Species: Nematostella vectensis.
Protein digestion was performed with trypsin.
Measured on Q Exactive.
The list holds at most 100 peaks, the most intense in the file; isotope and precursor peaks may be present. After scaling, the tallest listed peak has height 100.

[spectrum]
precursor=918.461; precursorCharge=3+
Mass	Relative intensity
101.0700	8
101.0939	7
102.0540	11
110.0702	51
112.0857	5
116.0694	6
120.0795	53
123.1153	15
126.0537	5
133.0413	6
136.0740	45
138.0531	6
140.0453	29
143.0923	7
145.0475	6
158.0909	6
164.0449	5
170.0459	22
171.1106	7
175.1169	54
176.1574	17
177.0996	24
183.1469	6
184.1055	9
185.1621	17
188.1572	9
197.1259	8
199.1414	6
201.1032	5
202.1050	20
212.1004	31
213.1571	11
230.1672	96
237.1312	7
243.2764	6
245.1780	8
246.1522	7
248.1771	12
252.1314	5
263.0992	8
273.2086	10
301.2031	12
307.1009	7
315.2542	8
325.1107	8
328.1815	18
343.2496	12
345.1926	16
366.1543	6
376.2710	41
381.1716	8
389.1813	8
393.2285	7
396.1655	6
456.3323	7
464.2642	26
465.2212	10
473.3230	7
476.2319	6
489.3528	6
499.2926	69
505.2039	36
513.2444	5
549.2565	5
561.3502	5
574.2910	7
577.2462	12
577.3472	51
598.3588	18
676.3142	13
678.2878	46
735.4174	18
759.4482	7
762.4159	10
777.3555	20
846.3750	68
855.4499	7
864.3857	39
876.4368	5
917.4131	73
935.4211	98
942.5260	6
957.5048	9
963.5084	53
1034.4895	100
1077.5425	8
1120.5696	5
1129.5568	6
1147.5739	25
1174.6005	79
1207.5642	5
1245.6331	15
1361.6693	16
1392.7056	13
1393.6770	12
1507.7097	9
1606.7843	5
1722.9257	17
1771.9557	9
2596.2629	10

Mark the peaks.
175.12 is y1 | 246.15 is y2 | 499.29 is y5 | 598.36 is y6 | 735.42 is y7 | 963.51 is y9 | 1077.54 is y10 | 1174.60 is y11 | 1245.63 is y12 | 1392.71 is y13 | 1606.78 is y15 | 345.19 is b1 | 476.23 is b2 | 678.29 is b4 | 777.36 is b5 | 864.39 is b6 | 935.42 is b7 | 1034.49 is b8 | 1147.57 is b9 | 1361.67 is b11 | 158.09 is y1-NH3 | 846.38 is b6-H2O | 1129.56 is b9-H2O | 171.11 is internal AV | 184.11 is internal PN-CO | 185.16 is internal VL-CO | 197.13 is internal VP | 212.10 is internal PN | 213.16 is internal VL | 237.13 is internal HV | 263.10 is internal DF | 328.18 is internal LVD | 366.15 is internal PMH | 465.22 is internal PMHV | 577.25 is internal PNPMH | 676.31 is internal PNPMHV | 110.07 is H immonium | 112.09 is R-NH3 immonium | 120.08 is F immonium | 230.17 is cleaved tag

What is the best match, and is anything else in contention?
(tmt)-DMSDVSAVLVDFAPNPMHVPVGAR (0.99)

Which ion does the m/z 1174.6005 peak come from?
mz=1174.6005; ion=y11; description=the last 11 residues (PNPMHVPVGAR), charge 1+

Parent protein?
Tudor domain-containing protein (NEMVEDRAFT_v1g248415, A7T0X8), residues 333 to 356.

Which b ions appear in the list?
b1, b2, b4, b5, b6, b7, b8, b9 and b11.